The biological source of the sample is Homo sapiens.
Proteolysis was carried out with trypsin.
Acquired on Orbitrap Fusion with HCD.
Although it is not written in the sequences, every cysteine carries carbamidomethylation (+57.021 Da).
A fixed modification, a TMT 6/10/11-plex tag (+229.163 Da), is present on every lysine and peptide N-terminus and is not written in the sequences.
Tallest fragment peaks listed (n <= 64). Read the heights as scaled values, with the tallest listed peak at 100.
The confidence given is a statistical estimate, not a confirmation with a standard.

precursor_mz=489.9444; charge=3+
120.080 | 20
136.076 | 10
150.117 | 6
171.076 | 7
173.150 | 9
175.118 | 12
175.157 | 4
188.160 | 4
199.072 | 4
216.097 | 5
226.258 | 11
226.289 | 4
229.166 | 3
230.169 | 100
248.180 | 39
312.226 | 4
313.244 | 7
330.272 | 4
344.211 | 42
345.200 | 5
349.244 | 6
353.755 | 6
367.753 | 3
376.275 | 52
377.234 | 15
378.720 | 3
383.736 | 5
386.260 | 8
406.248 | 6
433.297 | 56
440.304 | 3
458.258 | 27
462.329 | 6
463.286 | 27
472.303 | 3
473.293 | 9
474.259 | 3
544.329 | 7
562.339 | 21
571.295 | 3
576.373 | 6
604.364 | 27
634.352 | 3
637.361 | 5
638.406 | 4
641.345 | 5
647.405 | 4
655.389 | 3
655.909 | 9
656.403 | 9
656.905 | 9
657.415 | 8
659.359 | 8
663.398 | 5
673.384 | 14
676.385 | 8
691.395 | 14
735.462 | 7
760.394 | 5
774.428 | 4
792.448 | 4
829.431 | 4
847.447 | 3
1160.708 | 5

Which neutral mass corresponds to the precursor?
The calculation (m/z − 1.00728) × 3 returns 1466.811 Da.

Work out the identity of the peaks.
- 376.275: y1
- 433.297: y2
- 562.339: y3
- 676.385: y4
- 344.211: b1
- 604.364: b3
- 691.395: b4
- 792.448: b5
- 544.329: y3-H2O
- 659.359: y4-NH3
- 760.394: y5-NH3
- 847.447: y6-NH3
- 474.259: b2-NH3
- 673.384: b4-H2O
- 774.428: b5-H2O
- 463.286: a2
- 576.373: a3
- 663.398: a4
- 216.097: internal TN
- 120.080: imm. F
- 230.169: intact tag

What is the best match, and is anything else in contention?
NFLSTNEGK
Reliability: 0.99

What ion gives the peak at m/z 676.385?
Identity of m/z 676.385: y4 - the last 4 residues (NEGK), charge 1+.